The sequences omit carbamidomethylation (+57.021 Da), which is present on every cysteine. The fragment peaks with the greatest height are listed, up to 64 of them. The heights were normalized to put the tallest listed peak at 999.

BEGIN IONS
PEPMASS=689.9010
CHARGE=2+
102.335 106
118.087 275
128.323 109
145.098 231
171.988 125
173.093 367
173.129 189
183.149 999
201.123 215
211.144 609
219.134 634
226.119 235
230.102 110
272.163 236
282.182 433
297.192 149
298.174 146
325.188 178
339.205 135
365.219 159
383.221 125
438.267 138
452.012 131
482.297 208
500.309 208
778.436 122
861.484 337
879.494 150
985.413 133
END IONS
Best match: LPGAVGSPVTPIATV [very high, 99%]
Backbone bonds with an ion: 7 of 14 | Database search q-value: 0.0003 | Protein match: Cyclase family protein (H16_B0964, Q0K2L9) | Protein positions: 337-351 | Measured neutral mass: 1377.787 Da
What each peak is: 183.15 a2+, 219.13 y2+, 211.14 b2+, 282.18 int. PIA, 173.09 int. AT, 861.48 b10-H2O+, 118.09 y1+, 272.16 y3-H2O+, 226.12 int. PGA, 145.10 int. AT-CO, 201.12 y2-H2O+, 482.30 y5-H2O+, 500.31 y5+, 325.19 int. PGAV, 879.49 b10+, 298.17 int. PVT, 438.27 b5+, 339.21 b4+, 778.44 b9+

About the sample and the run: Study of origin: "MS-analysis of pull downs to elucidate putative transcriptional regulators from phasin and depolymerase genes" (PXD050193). The sample was obtained from Cupriavidus necator H16. Promoter pull-down assays with crude protein extracts of a Ralstonia eutropha (Cupriavidus necator) H16-derived PHA copolymer-producing strain were used to find putative transcriptional regulators of the phasin gene phaP1 and the depolymerase genes phaZ3 and phaZ5. Extracts came from the growth phase (24 h, basal PHA) and the PHA-accumulation phase (72 h) on canola oil. Recorded for this sample: strain: Re2058/pCB113 (derived from H16); material: promoter pull-down eluate from crude protein extract; medium: mineral salts medium with canola oil and urea; treatment: promoter DNA pull-down. The proteins were cleaved with trypsin. Acquisition instrument: Q Exactive HF. Charge deconvolution was applied to those fragments whose charge was readable.